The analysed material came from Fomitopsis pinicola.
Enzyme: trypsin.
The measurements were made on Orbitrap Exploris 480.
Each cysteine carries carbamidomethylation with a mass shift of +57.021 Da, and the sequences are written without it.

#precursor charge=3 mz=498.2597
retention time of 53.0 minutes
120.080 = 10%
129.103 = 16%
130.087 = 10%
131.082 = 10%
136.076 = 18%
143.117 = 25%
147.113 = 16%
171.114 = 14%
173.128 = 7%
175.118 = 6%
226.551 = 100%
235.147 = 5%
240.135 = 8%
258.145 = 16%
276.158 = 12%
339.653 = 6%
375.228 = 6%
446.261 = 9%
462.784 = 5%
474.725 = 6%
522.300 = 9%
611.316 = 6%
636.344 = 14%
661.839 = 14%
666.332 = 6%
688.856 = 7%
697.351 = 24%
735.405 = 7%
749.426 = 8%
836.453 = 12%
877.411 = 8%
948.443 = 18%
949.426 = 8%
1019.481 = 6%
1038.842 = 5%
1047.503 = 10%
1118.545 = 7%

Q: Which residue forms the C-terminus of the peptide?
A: Lysine, i.e. K.

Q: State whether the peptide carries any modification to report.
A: No reportable modification.

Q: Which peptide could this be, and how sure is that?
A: VATERDFLDAVEK, probability 0.99

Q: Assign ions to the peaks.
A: a2 at 143.12 | y12(2+) at 697.35 | y1 at 147.11 | y1-H2O at 129.10 | y2-H2O at 258.15 | y11(2+) at 661.84 | b2 at 171.11 | y2 at 276.16 | immonium F at 120.08 | y1-NH3 at 130.09 | b9 at 1047.50 | y4 at 446.26 | b10 at 1118.55 | y3 at 375.23 | y10(2+) at 611.32